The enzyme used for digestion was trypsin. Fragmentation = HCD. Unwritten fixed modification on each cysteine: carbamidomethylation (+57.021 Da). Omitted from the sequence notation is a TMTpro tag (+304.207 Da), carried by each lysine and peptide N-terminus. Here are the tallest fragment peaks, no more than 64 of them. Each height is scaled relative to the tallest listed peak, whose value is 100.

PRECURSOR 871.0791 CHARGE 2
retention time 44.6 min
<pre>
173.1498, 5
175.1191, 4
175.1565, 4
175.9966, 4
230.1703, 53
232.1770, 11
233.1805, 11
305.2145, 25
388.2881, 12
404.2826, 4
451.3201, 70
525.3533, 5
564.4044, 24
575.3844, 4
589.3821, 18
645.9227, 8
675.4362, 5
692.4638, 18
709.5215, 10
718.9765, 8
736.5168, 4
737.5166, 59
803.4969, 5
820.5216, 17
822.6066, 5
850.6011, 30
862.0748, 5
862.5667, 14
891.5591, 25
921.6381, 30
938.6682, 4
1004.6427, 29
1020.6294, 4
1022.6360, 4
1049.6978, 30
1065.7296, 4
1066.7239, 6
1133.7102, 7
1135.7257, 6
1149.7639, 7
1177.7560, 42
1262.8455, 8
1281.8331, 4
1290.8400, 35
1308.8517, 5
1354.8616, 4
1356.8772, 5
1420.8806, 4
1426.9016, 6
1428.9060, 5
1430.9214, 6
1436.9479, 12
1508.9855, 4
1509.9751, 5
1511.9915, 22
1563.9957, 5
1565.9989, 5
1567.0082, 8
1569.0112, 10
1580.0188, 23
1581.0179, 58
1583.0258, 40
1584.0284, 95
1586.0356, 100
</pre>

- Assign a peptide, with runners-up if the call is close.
  KLAQQIK, probability 99%

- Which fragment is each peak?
  305.2145 = cleaved tag; 451.3201 = y1; 525.3533 = b4++; 564.4044 = y2; 589.3821 = b5++; 645.9227 = b6++; 675.4362 = y3-NH3; 692.4638 = y3; 709.5215 = a1; 737.5166 = b1; 803.4969 = y4-NH3; 820.5216 = y4; 822.6066 = a2; 850.6011 = b2; 862.0748 = parent-H2O++; 862.5667 = parent-NH3++; 891.5591 = y5; 921.6381 = b3; 1004.6427 = y6; 1049.6978 = b4; 1149.7639 = a5; 1177.7560 = b5; 1262.8455 = a6; 1290.8400 = b6

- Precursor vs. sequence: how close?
  Referenced to the computed m/z of 871.0794, the error is -0.4 ppm.

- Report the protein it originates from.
  Bifunctional methylenetetrahydrofolate dehydrogenase/cyclohydrolase, mitochondrial (MTHFD2, P13995, Homo sapiens), residues 44 to 50.